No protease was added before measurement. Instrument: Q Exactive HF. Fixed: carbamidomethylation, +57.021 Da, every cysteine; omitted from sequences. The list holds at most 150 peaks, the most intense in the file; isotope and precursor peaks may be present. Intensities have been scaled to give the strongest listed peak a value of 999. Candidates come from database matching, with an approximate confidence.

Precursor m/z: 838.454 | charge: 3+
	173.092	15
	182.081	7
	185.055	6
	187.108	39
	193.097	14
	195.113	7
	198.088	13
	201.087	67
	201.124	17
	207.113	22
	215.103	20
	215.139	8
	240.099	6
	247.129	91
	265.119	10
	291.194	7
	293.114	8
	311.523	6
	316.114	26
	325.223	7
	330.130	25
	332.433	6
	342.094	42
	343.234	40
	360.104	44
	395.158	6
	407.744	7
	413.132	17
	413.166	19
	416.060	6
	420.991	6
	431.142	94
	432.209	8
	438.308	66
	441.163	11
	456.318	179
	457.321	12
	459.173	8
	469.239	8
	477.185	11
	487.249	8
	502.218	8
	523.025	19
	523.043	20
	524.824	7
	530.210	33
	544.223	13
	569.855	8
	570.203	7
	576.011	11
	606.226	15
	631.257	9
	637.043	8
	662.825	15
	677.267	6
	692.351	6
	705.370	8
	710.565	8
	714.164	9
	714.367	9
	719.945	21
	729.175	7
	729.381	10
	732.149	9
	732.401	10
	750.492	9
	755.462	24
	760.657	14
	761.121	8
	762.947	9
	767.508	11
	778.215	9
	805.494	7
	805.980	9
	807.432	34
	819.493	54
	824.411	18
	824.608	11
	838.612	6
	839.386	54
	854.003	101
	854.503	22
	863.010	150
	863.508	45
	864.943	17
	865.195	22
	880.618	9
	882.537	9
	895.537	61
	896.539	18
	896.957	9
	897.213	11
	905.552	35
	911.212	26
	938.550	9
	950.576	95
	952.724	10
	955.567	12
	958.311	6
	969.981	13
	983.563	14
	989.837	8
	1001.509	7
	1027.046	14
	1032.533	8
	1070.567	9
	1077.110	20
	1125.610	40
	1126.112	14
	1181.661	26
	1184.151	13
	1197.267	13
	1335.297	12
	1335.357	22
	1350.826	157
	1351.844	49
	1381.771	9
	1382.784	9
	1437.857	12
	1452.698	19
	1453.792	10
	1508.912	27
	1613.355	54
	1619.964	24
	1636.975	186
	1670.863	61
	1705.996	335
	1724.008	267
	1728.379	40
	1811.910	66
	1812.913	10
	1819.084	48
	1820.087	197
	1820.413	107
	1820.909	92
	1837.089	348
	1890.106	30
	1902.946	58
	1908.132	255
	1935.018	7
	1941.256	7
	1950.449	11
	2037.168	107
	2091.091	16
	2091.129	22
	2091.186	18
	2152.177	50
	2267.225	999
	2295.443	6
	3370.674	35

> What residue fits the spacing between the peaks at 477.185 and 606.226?
The observed gap, 129.041, agrees with the residue mass of glutamate (E), 129.043.

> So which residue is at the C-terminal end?
The residue is glutamate (E).

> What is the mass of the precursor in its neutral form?
2512.340 Da, calculated as (m/z − 1.00728) × 3.

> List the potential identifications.
LTKLPTISQRIVSAQSLAEDDVE [very strong]

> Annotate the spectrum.
173.092: int. AE-CO, 187.108: int. VS, 201.087: int. AE, 201.124: int. IS, 215.103: int. DV, 215.139: b_2, 247.129: y_2, 316.114: int. AED, 325.223: b_3-H2O, 330.130: int. DDV, 342.094: int. EDD-H2O, 343.234: b_3, 360.104: int. EDD, 431.142: int. AEDD, 438.308: b_4-H2O, 456.318: b_4, 457.321: b_4 13C, 459.173: y_4-H2O, 477.185: y_4, 569.855: b_10(2+), 606.226: y_5, 677.267: y_6, 767.508: b_7, 854.003: b_16-NH3(2+), 854.503: b_16-NH3(2+) 13C, 1125.610: b_21-NH3(2+), 1126.112: b_21-NH3(2+) 13C, 1508.912: b_14, 1619.964: b_15-NH3, 1636.975: b_15, 1705.996: b_16-H2O, 1724.008: b_16, 1819.084: b_17-H2O, 1837.089: b_17, 1890.106: b_18-H2O, 1908.132: b_18, 2037.168: b_19, 2152.177: b_20, 2267.225: b_21

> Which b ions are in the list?
b2, b3, b4, b7, b10, b14, b15, b16, b17, b18, b19, b20 and b21.

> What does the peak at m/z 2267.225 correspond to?
The m/z 2267.225 peak is b_21, meaning the first 21 residues (LTKLPTISQRIVSAQSLAEDD), charge 1+.

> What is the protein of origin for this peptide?
Mitochondrial import receptor subunit TOM20 homolog (TOMM20, Q15388), residues 123 to 145.